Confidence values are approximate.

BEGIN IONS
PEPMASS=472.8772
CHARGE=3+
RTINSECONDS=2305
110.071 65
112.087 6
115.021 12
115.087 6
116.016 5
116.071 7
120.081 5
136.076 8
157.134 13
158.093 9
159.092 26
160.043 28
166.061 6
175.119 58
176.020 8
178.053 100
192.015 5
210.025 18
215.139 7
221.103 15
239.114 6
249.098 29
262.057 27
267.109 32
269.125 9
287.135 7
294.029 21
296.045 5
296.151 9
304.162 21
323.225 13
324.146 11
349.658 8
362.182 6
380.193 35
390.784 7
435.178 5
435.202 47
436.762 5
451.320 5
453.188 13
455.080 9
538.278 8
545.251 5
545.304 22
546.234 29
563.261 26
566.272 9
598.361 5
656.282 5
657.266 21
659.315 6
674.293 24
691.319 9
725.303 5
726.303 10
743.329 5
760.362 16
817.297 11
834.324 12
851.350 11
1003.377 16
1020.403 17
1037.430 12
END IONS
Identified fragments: 175.119 [y1+] | 304.162 [y2+] | 435.202 [y3+] | 563.261 [y4+] | 691.319 [y5+] | 851.350 [y6+] | 1037.430 [y7+] | 380.193 [b3+] | 566.272 [b4+] | 726.303 [b5+] | 158.093 [y1-NH3+] | 287.135 [y2-NH3+] | 545.251 [y4-H2O+] | 546.234 [y4-NH3+] | 674.293 [y5-NH3+] | 834.324 [y6-NH3+] | 1020.403 [y7-NH3+] | 362.182 [b3-H2O+] | 215.139 [a2+] | 538.278 [a4+] | 239.114 [int EH-CO] | 249.098 [int EH-H2O] | 267.109 [int EH] | 296.151 [int HW-CO] | 324.146 [int HW] | 435.178 [int EHW-H2O] | 453.188 [int EHW] | 110.071 [immonium H] | 112.087 [immonium R-NH3] | 159.092 [immonium W]
Sequence: LEHWC[Carbamidomethyl]QQMER
ID confidence: 99%
Theoretical neutral mass: 1415.6074 Da
Error: +1.6 ppm
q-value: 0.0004
Protein: Disks large-associated protein 3 (Dlgap3, Q6PFD5)
Observed mass: 1415.610 Da
Stretches of unproven order: L1-H3

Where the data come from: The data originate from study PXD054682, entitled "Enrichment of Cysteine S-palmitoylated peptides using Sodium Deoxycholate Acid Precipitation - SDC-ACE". Species listed for the study: Acyrthosiphon pisum and Mus musculus. Conditions of this sample: material: tissue membrane protein fraction (pooled TMT mix of six tissues); tmt channels: kidney, heart, brain, liver, brown adipose tissue, white adipose tissue (2 replicates each), tissue mixture; extract: SDC-ACE enriched de-palmitoylated peptides; method: TMTpro labelling, high pH RP fractionation, Orbitrap Exploris 480, HCD; fraction: high pH fraction 05. Peptides were produced with trypsin as the protease. Fragment ions were generated by HCD.